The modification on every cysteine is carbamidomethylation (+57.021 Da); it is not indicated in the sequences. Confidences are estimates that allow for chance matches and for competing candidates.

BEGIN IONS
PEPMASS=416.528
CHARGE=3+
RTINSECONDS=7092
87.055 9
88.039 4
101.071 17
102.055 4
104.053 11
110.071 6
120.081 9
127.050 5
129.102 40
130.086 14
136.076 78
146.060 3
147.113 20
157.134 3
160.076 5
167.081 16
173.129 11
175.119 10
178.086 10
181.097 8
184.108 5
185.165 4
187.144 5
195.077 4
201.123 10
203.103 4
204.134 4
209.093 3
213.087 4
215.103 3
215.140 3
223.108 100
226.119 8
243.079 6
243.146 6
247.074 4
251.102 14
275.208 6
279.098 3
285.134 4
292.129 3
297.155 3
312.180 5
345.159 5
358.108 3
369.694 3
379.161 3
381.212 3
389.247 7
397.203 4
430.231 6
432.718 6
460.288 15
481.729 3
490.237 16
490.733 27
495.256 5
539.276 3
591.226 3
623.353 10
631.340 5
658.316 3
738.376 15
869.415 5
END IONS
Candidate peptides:
#1 SYQMDYANKK [99%]
Modifications: none; Matched intensity: 68%; Observed mass: 1246.562 Da; Order taken from the database: S1-Y2
Peak identities: 87.06 Imm-N; 88.04 Imm-D; 101.07 Imm-Q; 104.05 Imm-M; 129.10 y1-H2O; 130.09 y1-NH3; 136.08 Imm-Y; 147.11 y1; 223.11 a2; 243.15 int. NK; 247.07 int. MD; 251.10 b2; 275.21 y2; 279.10 int. DY; 292.13 int. YQ; 312.18 y5²⁺; 369.69 y6²⁺; 379.16 b3; 389.25 y3; 460.29 y4; 490.24 y8-H2O²⁺; 490.73 y8-NH3²⁺; 623.35 y5; 738.38 y6; 869.42 y7

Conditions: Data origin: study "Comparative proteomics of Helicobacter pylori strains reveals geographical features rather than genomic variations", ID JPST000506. Recorded for this sample: organism: Helicobacter pylori. Digestion enzyme: trypsin.